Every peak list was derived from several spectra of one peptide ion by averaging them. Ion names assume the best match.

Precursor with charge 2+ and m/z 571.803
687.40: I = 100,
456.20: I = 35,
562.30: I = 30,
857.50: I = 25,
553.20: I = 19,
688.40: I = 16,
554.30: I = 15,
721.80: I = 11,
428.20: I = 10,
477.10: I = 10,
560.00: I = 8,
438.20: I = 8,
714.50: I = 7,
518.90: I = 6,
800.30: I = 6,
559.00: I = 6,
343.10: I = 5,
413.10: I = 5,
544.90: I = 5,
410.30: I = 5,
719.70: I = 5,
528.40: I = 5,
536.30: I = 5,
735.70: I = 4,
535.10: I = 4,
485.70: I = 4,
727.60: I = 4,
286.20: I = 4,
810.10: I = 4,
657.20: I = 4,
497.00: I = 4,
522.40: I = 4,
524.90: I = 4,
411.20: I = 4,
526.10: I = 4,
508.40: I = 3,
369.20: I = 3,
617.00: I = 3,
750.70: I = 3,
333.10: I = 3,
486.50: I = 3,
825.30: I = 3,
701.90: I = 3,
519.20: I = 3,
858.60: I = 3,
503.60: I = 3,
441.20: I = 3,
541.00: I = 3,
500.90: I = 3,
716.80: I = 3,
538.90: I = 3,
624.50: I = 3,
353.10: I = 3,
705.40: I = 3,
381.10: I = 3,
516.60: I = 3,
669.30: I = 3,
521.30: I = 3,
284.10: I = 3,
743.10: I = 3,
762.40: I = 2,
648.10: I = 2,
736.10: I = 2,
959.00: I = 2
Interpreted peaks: b3+ (286.20) | y2+ (333.10) | b4+ (343.10) | a5+ (428.20) | b5-H2O+ (438.20) | b5+ (456.20) | y3+ (519.20) | b6+ (553.20) | p-H2O++ (562.30) | y5+ (687.40) | y5+ M+1 (688.40) | y6+ (800.30) | y7+ (857.50) | y7+ M+1 (858.60)
Hits:
1. DGLGIPAWWK, probability 0.99
PTMs: none
Theoretical neutral mass: 1141.5920 Da
Intensity explained: 56%
Bonds covered: 6 of 9
Source protein: DNA-directed RNA polymerase III subunit rpc8 (rpc25, O94285)
Location: 194-203
Species: Schizosaccharomyces pombe

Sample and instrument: The specimen is from Schizosaccharomyces pombe. Acquired with CID fragmentation. Low-resolution MS/MS; allow 0.5 m/z on fragment masses.